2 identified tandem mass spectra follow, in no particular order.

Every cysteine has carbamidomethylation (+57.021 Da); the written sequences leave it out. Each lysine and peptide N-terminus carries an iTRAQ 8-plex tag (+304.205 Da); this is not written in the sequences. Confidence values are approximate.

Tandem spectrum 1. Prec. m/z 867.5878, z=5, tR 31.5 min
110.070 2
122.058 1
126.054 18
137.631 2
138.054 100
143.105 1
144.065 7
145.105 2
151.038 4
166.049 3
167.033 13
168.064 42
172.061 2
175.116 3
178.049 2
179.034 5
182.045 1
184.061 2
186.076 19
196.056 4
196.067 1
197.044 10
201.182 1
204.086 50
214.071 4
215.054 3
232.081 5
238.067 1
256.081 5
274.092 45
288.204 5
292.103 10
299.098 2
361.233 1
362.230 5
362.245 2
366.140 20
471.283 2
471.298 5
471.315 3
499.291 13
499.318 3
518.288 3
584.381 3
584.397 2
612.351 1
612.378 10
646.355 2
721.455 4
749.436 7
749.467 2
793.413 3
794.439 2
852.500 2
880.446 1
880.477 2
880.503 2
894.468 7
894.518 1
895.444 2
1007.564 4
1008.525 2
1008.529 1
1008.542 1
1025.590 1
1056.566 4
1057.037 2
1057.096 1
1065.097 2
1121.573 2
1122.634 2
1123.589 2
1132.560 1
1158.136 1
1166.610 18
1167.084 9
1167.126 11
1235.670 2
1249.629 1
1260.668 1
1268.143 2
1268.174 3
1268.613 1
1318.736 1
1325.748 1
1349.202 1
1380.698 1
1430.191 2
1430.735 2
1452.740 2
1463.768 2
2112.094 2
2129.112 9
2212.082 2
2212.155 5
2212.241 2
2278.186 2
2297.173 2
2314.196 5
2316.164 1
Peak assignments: 175.12: y(1) +R; 288.20: y(2) +I; 518.29: y(4) +TE; 646.36: y(5) +Q; 793.41: y(6) +F; 894.47: y(7) +T; 1007.56: y(8) +I; 1121.57: y(9) +N; 1249.63: y(10) +Q; 1380.70: y(11) +M; 362.23: b(1) +G; 499.29: b(2) +H; 612.38: b(3) +L; 749.44: b(4) +H; 880.48: b(5) +M; 1008.53: b(6) +Q; 1235.67: b(8) +NI; 471.30: a(2); 584.38: a(3); 138.05: ox HexNAc fragment; 144.07: ox HexNAc fragment; 168.06: ox HexNAc-2H2O; 186.08: ox HexNAc-H2O; 204.09: ox HexNAc; 274.09: ox NeuAc-H2O; 292.10: ox NeuAc; 366.14: ox HexHexNAc; 1166.61: Y1++; 1268.14: Y2++; 1430.19: Y4++; 2129.11: Y0; 110.07: immonium H
Ranked matches:
* GHLHMQN(HexNAc4Hex5NeuAc2)ITFQTEIR	probable
Precursor neutral mass: 4332.903 Da

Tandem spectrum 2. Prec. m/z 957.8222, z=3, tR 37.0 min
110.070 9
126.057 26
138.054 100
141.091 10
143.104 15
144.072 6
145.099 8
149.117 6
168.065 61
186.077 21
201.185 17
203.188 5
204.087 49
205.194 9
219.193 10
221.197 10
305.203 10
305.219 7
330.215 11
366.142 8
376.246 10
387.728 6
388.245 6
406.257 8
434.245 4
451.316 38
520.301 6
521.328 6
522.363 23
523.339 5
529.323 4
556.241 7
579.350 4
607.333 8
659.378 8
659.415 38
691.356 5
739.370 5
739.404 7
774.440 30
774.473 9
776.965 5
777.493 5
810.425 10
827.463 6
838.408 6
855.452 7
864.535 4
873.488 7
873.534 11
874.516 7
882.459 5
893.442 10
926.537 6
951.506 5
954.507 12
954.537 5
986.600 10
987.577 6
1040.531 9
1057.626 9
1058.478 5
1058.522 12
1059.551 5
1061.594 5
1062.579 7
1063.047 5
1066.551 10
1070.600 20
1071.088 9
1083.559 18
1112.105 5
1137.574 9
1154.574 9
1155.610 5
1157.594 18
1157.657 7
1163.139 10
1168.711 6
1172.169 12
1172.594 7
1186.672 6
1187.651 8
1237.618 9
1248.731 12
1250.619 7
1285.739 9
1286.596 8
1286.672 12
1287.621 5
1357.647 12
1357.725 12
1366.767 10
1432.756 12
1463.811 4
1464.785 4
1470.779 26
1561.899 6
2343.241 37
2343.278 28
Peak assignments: 451.32: y(1) +K; 522.36: y(2) +A; 659.42: y(3) +H; 330.22: y(3)++; 774.44: y(4) +D; 387.73: y(4)++; 986.60: y(6) +LV; 1057.63: y(7) +A; 529.32: y(7)++; 1186.67: y(8) +E; 1285.74: y(9) +V; 406.26: b(1) +T; 520.30: b(2) +N; 607.33: b(3) +S; 855.45: b(5) +TF; 954.51: b(6) +V; 1083.56: b(7) +E; 1366.77: b(10) +ALV; 691.36: b(4)-NH3; 838.41: b(5)-NH3; 1066.55: b(7)-NH3; 1137.57: b(8)-NH3; 579.35: a(3); 138.05: ox HexNAc fragment; 168.07: ox HexNAc-2H2O; 186.08: ox HexNAc-H2O; 204.09: ox HexNAc; 366.14: ox HexHexNAc; 1070.60: Y0++; 2343.28: Y1; 110.07: immonium H
Ranked matches:
* TN(HexNAc2Hex2)STFVEALVDHAK as its M+1 isotope	probable
Precursor neutral mass: 2870.445 Da (M+1 peak)

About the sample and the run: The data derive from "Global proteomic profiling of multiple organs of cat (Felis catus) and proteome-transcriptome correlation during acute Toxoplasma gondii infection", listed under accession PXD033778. The biological source of the sample is Felis catus. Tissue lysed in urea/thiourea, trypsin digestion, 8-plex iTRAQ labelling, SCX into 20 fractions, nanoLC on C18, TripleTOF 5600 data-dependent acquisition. The proteins had been digested by trypsin. MS instrument: TripleTOF 5600.